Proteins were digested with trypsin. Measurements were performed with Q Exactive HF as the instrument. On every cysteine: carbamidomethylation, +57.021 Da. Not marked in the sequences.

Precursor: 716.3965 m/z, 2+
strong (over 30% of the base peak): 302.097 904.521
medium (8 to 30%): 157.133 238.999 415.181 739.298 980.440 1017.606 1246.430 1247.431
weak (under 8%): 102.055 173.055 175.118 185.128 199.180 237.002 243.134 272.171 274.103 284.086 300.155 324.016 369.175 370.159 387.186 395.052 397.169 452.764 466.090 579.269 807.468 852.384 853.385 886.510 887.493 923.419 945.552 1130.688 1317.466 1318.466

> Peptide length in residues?
Peptide length = 13 residues.

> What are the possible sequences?
DGEIIPSSIVFVR (near certain)

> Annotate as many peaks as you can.
102.055 -> imm. E | 173.055 -> b2 | 175.118 -> y1 | 243.134 -> internal EI | 274.103 -> a3 | 284.086 -> b3-H2O | 300.155 -> internal GEI | 302.097 -> b3 | 387.186 -> a4 | 397.169 -> b4-H2O | 415.181 -> b4 | 452.764 -> y8²⁺ | 807.468 -> y7 | 886.510 -> y8-H2O | 887.493 -> y8-NH3 | 904.521 -> y8 | 1017.606 -> y9 | 1130.688 -> y10

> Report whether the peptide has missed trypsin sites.
Missed sites: 0.

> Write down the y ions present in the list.
y1, y7, y8, y9 and y10.

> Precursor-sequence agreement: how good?
The computed m/z is 716.3957; the error is therefore +1.1 ppm.

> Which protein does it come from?
Vacuolar protein sorting-associated protein 13A-like (LOC116294988, A0A6P8HSY8, Actinia tenebrosa), residues 1874 to 1886.